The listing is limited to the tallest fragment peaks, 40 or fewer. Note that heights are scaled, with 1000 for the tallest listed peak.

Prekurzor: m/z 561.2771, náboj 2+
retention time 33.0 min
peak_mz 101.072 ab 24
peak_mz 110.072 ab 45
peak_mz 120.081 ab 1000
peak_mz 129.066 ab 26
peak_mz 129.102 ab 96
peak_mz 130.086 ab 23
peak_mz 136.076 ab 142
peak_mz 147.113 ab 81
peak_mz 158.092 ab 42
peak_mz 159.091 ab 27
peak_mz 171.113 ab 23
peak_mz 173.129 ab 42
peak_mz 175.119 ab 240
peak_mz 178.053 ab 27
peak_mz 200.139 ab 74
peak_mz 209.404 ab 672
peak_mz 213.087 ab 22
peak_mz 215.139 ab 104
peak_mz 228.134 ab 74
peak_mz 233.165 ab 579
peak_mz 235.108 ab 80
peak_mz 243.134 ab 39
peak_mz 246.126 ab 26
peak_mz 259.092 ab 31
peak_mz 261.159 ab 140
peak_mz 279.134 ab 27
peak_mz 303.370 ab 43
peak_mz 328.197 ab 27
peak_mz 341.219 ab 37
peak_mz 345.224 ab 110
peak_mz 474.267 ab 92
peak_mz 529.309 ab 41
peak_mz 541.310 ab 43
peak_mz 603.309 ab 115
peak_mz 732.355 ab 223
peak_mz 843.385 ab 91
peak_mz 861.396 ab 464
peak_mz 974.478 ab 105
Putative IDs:
#1 FLEEEEGIR | 99%
PTMs: none
Calculated mass: 1120.5401 Da
Precursor mass error: -0.4 ppm
Cleavages seen: 7 of 8
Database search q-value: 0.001
Residues whose order the peaks leave open: G7-I8
Fragment assignments: 120.08 F immonium; 233.17 a2; 861.40 y7; 175.12 y1; 732.36 y6; 261.16 b2; 603.31 y5; 345.22 y3; 974.48 y8; 215.14 LE-28 internal; 474.27 y4; 843.39 y7-18; 158.09 y1-17; 243.13 LE internal; 259.09 EE internal; 328.20 y3-17; 171.11 GI internal

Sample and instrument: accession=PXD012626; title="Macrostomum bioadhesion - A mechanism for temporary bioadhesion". Species: Macrostomum lignano. The sample: strain: DV1; material: tail tissue; extract: deglycosylated. Protein cleavage by trypsin. Data were collected with HCD fragmentation on Q Exactive.